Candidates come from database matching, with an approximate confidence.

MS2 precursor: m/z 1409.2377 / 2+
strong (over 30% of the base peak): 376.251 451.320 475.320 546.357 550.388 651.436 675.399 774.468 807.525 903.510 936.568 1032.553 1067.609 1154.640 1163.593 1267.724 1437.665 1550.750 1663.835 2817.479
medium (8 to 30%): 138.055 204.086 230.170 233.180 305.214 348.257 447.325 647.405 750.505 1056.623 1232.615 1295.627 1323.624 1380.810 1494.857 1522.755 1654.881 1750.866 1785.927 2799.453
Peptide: [TMTpro]-AVAEVEEMC[Carbamidomethyl]NILSMEGVTVK[TMTpro] (confidence 99%)
Mods: a TMTpro tag on the N-terminus, carbamidomethylation on C9 and a TMTpro tag on K20
Calculated monoisotopic mass: 2816.4619 Da
Mass error: -0.4 ppm
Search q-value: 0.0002
Neutral mass: 2816.461 Da
Fragment matches: y1 451.32, y2 550.39, y3 651.44, y4 750.51, y5 807.53, y6 936.57, y7 1067.61, y8 1154.64, y9 1267.72, y10 1380.81, y11 1494.86, y12 1654.88, y13 1785.93, b1 376.25, b2 475.32, b3 546.36, b4 675.40, b5 774.47, b6 903.51, b7 1032.55, b8 1163.59, b9 1323.62, b10 1437.67, b11 1550.75, b12 1663.84, b13 1750.87, a1 348.26, a2 447.33, a4 647.41, a9 1295.63, a11 1522.76, parent 2817.48, cleaved tag 305.21

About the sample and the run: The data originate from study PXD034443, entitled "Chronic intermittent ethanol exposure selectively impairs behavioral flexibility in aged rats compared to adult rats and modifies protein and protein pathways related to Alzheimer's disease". Sample organism: Rattus norvegicus. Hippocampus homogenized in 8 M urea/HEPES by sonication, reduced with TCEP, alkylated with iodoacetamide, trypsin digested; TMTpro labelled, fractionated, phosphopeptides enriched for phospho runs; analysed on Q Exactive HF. Experimental condition: material: hippocampus; time: aged (70 weeks old at start); tmt mix: ethanol gavage and water gavage rats; fraction: 24. Proteolytic enzyme: trypsin. Run on Q Exactive HF.